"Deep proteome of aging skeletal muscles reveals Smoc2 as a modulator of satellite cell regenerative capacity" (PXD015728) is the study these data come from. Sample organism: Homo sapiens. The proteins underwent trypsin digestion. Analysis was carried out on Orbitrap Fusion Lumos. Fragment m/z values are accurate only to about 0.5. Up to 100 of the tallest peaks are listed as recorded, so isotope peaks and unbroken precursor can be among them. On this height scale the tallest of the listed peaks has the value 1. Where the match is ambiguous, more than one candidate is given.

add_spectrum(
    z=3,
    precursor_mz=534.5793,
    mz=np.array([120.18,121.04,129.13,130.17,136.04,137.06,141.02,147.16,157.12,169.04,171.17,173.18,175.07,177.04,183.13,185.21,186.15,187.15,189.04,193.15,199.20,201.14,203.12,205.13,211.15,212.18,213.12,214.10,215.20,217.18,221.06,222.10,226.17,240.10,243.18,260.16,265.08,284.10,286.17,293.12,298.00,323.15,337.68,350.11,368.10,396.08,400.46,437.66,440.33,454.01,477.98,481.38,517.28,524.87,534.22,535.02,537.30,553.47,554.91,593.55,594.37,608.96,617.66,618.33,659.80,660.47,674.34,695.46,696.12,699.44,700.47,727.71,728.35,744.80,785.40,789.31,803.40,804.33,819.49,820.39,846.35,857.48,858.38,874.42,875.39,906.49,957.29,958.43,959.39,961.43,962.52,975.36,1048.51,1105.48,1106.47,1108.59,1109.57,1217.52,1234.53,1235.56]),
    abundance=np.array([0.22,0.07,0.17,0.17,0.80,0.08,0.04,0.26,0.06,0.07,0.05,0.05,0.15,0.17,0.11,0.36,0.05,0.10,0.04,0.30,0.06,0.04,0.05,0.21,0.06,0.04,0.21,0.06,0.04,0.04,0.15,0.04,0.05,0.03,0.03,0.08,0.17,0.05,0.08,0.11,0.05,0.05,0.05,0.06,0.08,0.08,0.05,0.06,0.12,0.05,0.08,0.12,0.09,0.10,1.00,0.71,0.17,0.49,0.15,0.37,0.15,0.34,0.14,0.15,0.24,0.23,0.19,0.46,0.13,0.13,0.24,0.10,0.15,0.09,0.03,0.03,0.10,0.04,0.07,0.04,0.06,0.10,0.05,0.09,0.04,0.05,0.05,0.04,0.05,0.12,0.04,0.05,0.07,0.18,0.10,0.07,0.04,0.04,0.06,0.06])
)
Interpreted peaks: y5 = 553.47 | y11++ = 608.96 | b4++ = 193.15 | y1 = 147.16 | immonium F = 120.18 | y3++ = 205.13 | b7 = 674.34 | y1-H2O = 129.13 | b14++ = 728.35 | y14++ = 744.80 | b3 = 286.17 | b2-H2O = 211.15 | b7++ = 337.68 | a2 = 201.14 | y11 = 1217.52
Suggested sequence: IDGVFAAC(cam)QSGSFDK - very high, 98%
Modified residues: carbamidomethylation on C8 | Precursor mass error: -1.9 ppm | Share of listed intensity explained: 20% | Cleavages seen: 7 of 14 | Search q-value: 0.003 | Observed mass: 1600.716 Da | Order not shown by the fragments: D2-G3, F5-A7, C8-S10, G11-S12, F13-D14